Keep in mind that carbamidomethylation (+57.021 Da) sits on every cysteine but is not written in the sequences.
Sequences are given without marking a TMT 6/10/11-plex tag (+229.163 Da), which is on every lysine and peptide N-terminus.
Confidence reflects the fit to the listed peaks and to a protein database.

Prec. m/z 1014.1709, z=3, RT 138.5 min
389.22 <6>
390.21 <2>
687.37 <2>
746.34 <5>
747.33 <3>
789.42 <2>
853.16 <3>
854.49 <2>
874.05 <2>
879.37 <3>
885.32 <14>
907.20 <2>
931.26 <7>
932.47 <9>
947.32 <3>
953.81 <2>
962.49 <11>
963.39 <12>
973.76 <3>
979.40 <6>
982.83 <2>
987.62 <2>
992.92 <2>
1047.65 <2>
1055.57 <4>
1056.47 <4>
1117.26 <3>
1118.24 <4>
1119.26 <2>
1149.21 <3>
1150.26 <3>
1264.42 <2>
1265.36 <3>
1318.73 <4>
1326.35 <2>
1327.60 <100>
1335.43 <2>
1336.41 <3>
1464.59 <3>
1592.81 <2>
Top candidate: NQSQGYNQWQQGQFWGQKPWS, probability 0.90
Modified residues: only the fixed ones
Chemical formula: C133[13C]8H196N36[15N]2O38
Theoretical neutral mass: 3039.4782 Da
Organism: Homo sapiens
Annotated peaks: 746.34: y4, 931.26: y6, 1117.26: y7, 1264.42: y8, 789.42: y11++, 853.16: y12++, 907.20: b6, 1335.43: b9, 962.49: b14++, 1055.57: b15++, 1326.35: b18++

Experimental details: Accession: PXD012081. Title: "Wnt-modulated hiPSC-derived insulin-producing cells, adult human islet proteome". Species of origin: Homo sapiens. Cells and islets lysed, FASP digestion, TMT 11-plex labelling, offline basic pH reversed-phase fractionation into 12 fractions; nanoLC (Accucore C18, 2.5 h gradient) on Orbitrap Fusion with multi-notch SPS-MS3 quantification. Experimental condition: run type: fraction series; material: hiPSC-derived pancreatic endocrine cells and adult pancreatic islets (mixed in TMT pool); extract: basic pH reversed-phase peptide fraction. Proteins were subjected to digestion with trypsin. Spectra were recorded on Orbitrap Fusion using CID fragmentation. Fragment m/z values are accurate only to about 0.5.